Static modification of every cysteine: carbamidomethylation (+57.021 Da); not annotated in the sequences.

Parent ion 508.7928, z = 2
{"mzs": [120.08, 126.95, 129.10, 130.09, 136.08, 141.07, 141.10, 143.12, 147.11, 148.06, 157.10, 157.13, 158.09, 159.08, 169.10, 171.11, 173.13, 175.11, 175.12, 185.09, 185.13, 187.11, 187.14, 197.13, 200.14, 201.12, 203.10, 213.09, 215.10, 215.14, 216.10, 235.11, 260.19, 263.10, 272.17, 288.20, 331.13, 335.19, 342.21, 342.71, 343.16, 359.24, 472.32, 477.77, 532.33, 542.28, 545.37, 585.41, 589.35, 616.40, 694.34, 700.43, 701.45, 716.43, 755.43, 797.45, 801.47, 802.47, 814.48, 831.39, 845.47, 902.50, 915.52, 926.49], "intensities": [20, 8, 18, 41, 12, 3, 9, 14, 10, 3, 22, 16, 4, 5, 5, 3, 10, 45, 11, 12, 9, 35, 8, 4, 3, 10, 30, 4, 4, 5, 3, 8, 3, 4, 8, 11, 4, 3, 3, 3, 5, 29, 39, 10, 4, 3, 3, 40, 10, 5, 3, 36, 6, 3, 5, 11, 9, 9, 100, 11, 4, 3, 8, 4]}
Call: TTNDLLALR
Estimated confidence: 0.99
Modifications: none
Calculated mass: 1015.5662 Da
Explained intensity: 53%
Bonds covered: 8 of 8
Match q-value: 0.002
Observed mass: 1015.571 Da
Labelled peaks: 157.13 is internal-LA-CO, 158.09 is y(1)-NH3, 175.11 is a(2), 175.12 is y(1), 185.09 is b(2)-H2O, 185.13 is internal-LA, 203.10 is b(2), 216.10 is internal-TN, 288.20 is y(2), 331.13 is internal-TND, 342.21 is y(3)-NH3, 343.16 is internal-NDL, 359.24 is y(3), 472.32 is y(4), 585.41 is y(5), 700.43 is y(6), 797.45 is y(7)-NH3, 814.48 is y(7), 915.52 is y(8)

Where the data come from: Digestion enzyme: trypsin. Fragmentation used: HCD.